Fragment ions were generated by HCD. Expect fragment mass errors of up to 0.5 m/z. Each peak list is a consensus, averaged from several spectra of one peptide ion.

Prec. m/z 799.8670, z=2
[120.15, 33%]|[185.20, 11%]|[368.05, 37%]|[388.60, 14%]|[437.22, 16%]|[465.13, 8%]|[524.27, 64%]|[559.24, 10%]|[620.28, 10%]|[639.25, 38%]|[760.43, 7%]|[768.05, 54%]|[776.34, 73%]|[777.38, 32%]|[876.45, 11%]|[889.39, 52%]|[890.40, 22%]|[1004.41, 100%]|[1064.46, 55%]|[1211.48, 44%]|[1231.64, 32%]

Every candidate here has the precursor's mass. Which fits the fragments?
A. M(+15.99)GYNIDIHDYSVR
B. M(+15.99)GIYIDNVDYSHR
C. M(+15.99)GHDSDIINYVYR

The peptide is M(+15.99)GYNIDIHDYSVR (A). Counting the matched b and y ions gives 9 for A, 3 for B and 1 for C.

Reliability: very high, 99%
Peak assignments:
m/z 120.15: a1
m/z 368.05: b3
m/z 388.60: y6^2
m/z 465.13: b4-NH3
m/z 524.27: y4
m/z 559.24: y9^2
m/z 639.25: y5
m/z 776.34: y6
m/z 777.38: y6 iso1
m/z 889.39: y7
m/z 890.40: y7 iso1
m/z 1004.41: y8
m/z 1231.64: y10